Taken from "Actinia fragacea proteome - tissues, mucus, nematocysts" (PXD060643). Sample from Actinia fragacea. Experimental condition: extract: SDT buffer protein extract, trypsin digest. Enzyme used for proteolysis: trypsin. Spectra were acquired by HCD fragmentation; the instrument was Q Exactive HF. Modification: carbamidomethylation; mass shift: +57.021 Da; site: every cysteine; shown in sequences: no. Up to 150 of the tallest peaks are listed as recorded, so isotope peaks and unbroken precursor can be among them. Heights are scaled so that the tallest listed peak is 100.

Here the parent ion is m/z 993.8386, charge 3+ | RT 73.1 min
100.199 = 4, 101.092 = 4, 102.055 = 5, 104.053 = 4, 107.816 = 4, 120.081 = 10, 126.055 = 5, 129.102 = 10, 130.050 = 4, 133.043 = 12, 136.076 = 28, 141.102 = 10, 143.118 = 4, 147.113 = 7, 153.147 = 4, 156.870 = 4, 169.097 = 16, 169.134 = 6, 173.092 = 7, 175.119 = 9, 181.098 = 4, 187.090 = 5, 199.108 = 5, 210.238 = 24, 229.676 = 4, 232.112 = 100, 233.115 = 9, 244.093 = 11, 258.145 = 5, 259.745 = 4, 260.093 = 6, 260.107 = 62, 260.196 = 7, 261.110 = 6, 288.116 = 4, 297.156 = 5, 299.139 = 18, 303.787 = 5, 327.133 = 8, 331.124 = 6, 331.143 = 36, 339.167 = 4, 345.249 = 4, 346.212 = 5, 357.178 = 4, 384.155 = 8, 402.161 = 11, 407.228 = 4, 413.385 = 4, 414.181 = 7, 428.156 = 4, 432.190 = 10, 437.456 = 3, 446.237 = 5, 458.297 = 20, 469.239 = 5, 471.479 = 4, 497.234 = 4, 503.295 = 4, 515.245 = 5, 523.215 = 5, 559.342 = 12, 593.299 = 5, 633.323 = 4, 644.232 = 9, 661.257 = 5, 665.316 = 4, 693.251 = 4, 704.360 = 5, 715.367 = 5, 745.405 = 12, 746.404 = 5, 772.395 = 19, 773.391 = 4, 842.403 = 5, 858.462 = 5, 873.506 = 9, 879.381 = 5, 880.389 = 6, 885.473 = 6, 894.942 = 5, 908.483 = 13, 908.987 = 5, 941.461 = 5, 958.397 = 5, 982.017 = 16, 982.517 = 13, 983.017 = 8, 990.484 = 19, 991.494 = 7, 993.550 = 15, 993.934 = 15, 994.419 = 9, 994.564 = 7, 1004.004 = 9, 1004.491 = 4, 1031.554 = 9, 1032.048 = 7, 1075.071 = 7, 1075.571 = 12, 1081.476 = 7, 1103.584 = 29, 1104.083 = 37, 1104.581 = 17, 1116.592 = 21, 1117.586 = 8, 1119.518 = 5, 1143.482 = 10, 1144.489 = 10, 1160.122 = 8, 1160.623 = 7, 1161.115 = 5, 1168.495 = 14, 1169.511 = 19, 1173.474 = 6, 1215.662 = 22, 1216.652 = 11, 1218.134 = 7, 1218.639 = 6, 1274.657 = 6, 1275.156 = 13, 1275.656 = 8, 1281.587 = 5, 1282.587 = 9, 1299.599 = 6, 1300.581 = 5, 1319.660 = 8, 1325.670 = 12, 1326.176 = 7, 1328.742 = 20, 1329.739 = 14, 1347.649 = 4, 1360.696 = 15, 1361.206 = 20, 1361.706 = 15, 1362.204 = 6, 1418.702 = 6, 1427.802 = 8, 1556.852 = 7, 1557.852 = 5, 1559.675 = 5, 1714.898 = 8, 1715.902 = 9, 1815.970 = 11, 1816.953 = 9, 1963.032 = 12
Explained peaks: 102.055 is imm. E, 120.081 is imm. F, 129.102 is y1-H2O+, 133.043 is a1+, 147.113 is y1+, 173.092 is internal AT, 181.098 is internal TP-H2O, 199.108 is internal TP, 232.112 is a2+, 233.115 is a2+ isotope, 244.093 is internal NE, 258.145 is internal EK, 260.107 is b2+, 260.196 is y2+, 261.110 is b2+ isotope, 288.116 is internal SAE, 331.124 is internal TND, 331.143 is b3+, 402.161 is internal ATND, 414.181 is b4-H2O+, 432.190 is b4+, 458.297 is y4+, 559.342 is y5+, 644.232 is b6-NH3+, 661.257 is b6+, 745.405 is y7+, 746.404 is y7+ isotope, 873.506 is y8+, 908.483 is y17++, 908.987 is y17++ isotope, 982.017 is y18++, 982.517 is y18++ isotope, 983.017 is y18++ 2nd isotope, 1031.554 is y19++, 1032.048 is y19++ isotope, 1075.071 is y20++, 1075.571 is y20++ isotope, 1103.584 is y21++, 1104.083 is y21++ isotope, 1104.581 is y21++ 2nd isotope, 1116.592 is y10+, 1160.122 is y22++, 1160.623 is y22++ isotope, 1161.115 is y22++ 2nd isotope, 1215.662 is y11+, 1274.657 is y24++, 1275.156 is y24++ isotope, 1275.656 is y24++ 2nd isotope, 1328.742 is y12+, 1329.739 is y12+ isotope, 1360.696 is y26++, 1361.206 is y26++ isotope, 1361.706 is y26++ 2nd isotope, 1362.204 is y26++ 3rd isotope, 1427.802 is y13+, 1556.852 is y14+, 1557.852 is y14+ isotope, 1714.898 is y16+, 1715.902 is y16+ isotope, 1815.970 is y17+, 1963.032 is y18+
Sequence: CVATNDLGSVFTSAEVLVNEKGETPTIK, very high, 99%
Elemental formula: C128H211N33O46S; Theoretical neutral mass: 2978.4907 Da; Mass error: +1.1 ppm; Matched intensity: 57%; Bonds covered: 21 of 27; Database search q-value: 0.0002